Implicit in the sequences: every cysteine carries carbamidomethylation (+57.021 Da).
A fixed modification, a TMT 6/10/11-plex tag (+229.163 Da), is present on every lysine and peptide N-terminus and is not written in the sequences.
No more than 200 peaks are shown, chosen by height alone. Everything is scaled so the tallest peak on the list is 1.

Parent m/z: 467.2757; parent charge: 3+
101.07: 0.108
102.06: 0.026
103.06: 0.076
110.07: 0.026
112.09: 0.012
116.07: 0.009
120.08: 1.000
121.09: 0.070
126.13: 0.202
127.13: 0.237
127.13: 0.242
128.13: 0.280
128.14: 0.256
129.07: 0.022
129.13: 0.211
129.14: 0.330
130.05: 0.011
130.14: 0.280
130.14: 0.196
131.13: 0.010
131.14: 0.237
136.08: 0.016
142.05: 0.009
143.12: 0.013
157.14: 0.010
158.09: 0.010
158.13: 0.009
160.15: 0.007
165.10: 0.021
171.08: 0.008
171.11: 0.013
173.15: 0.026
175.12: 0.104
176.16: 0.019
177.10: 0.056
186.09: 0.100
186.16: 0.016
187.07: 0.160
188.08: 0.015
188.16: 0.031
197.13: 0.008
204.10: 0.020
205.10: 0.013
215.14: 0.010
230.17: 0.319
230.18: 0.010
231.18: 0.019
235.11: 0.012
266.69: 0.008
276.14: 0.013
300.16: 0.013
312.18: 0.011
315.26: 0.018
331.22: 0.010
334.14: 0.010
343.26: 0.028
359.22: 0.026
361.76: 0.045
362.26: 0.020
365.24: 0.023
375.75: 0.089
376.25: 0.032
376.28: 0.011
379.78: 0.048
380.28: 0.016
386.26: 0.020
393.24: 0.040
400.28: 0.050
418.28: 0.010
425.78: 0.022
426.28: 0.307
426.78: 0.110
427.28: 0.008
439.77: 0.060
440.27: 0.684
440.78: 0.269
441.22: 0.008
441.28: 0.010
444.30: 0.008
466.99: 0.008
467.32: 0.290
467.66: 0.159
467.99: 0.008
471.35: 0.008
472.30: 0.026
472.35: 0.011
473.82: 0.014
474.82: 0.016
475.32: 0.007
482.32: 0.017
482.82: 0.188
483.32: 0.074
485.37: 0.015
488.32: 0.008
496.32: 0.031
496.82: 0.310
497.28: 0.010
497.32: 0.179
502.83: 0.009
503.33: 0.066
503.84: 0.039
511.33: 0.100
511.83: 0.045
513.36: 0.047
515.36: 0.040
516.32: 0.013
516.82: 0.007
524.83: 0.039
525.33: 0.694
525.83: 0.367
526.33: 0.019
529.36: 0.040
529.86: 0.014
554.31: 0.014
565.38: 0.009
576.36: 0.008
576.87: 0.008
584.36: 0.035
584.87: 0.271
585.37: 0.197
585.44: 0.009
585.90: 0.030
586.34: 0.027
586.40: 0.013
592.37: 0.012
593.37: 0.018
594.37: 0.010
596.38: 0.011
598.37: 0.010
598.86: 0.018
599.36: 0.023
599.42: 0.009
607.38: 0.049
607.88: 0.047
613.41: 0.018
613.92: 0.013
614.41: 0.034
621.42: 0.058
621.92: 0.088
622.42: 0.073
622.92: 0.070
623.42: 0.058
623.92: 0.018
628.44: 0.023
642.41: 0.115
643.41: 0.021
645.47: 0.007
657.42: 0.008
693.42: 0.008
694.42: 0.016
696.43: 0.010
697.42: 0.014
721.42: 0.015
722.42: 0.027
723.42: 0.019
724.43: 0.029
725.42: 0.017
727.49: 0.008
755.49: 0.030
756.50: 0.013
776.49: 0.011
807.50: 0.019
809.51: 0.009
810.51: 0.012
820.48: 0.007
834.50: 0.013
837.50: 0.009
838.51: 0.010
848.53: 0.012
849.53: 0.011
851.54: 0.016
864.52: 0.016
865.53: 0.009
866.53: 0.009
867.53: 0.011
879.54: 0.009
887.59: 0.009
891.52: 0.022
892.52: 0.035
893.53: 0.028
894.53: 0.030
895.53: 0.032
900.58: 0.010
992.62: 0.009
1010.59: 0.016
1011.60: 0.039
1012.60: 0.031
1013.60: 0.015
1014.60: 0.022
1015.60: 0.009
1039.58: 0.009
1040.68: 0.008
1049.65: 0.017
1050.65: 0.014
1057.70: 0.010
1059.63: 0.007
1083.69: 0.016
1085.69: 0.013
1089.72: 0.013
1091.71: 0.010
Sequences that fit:
1. YKELGFQG, 99%
Mods: only the fixed ones | Elemental formula: C60[13C]8H104N12[15N]2O17 | Monoisotopic mass: 1398.7913 Da | Error: +10.0 ppm | Bond coverage: 6 of 7 | Stretches of unproven order: Q7-G8
Annotation:
101.07 Imm-Q
102.06 Imm-E
120.08 Imm-F
121.09 Imm-F iso1
126.13 reporter
127.13 reporter
127.13 reporter
128.13 reporter
128.14 reporter
129.13 reporter
129.14 reporter
130.14 reporter
130.14 reporter
131.13 reporter
131.14 reporter
136.08 Imm-Y
143.12 internal-LG-CO
171.11 internal-LG
177.10 internal-GF-CO
186.09 y(2)-H2O
187.07 y(2)-NH3
188.08 y(2)-NH3 iso1
204.10 y(2)
205.10 internal-GF
230.17 intact tag
231.18 intact tag iso1
276.14 internal-FQ
300.16 internal-ELG
334.14 y(3)-NH3
365.24 a(1)
375.75 b(2)(2+)
376.25 b(2)(2+) iso1
393.24 b(1)
440.27 b(3)(2+)
440.78 b(3)(2+) iso1
441.28 b(3)(2+) iso2
496.82 b(4)(2+)
497.32 b(4)(2+) iso1
516.32 b(5)-H2O(2+)
516.82 b(5)-H2O(2+) iso1
525.33 b(5)(2+)
525.83 b(5)(2+) iso1
526.33 b(5)(2+) iso2
598.86 b(6)(2+)
599.36 b(6)(2+) iso1
657.42 internal-KELG
851.54 a(3)
879.54 b(3)
992.62 b(4)
1049.65 b(5)
1050.65 b(5) iso1

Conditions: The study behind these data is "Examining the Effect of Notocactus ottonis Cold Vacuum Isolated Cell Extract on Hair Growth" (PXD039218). Skin proteins extracted, FASP trypsin digestion, TMT 10-plex labelling, basic pH reversed-phase stage-tip fractionation into 12 fractions, LC-MS/MS on Q Exactive. The proteins underwent trypsin digestion. MS/MS on Q Exactive, fragmentation by HCD.